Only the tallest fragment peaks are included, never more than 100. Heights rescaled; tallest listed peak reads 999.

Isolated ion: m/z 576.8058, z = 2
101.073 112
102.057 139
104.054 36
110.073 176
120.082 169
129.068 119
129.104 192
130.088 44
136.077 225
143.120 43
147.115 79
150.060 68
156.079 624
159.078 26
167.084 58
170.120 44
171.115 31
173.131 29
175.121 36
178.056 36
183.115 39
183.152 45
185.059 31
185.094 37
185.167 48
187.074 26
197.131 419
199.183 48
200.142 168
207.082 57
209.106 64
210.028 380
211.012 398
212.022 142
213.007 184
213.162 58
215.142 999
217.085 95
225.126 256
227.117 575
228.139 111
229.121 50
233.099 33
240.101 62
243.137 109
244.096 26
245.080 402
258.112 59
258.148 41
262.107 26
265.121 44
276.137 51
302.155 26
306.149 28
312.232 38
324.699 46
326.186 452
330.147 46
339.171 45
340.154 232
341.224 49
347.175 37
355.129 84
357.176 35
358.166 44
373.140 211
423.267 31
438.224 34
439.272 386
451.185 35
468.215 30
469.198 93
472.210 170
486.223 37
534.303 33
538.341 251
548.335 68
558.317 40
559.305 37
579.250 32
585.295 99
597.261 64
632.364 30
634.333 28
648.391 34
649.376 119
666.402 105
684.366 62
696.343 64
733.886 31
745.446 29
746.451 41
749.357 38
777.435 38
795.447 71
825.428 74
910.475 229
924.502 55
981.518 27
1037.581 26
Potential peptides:
1. EIDEQVIVAH (confidence 0.99)
Elemental formula: C50H81N13O18
Theoretical neutral mass: 1151.5823 Da
Bond coverage: 8 of 9
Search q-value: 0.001
Precursor neutral mass: 1151.597 Da
Peaks accounted for: 101.073 = imm Q | 102.057 = a1 | 110.073 = imm H | 143.120 = int(VA-CO) | 156.079 = y1 | 171.115 = int(VA) | 185.167 = int(VI-CO) | 200.142 = int(QV-CO) | 209.106 = y2-H2O | 213.162 = int(VI) | 215.142 = a2 | 217.085 = int(DE-CO) | 225.126 = b2-H2O | 227.117 = y2 | 228.139 = int(QV) | 229.121 = int(ID) | 240.101 = int(EQ-H2O) | 243.137 = b2 | 245.080 = int(DE) | 258.112 = int(EQ) | 312.232 = int(VIV) | 326.186 = y3 | 340.154 = b3-H2O | 341.224 = int(QVI) | 355.129 = int(DEQ-H2O) | 358.166 = b3 | 373.140 = int(DEQ) | 439.272 = y4 | 469.198 = b4-H2O | 472.210 = int(DEQV) | 486.223 = int(IDEQ) | 538.341 = y5 | 597.261 = b5-H2O | 649.376 = y6-NH3 | 666.402 = y6 | 777.435 = y7-H2O | 795.447 = y7 | 910.475 = y8

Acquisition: Sample conditions: material: bacterial cells; medium: meat simulation medium; time: exponential growth phase. The enzyme used for digestion was trypsin. Precursors were fragmented using HCD; instrument: Q Exactive HF-X.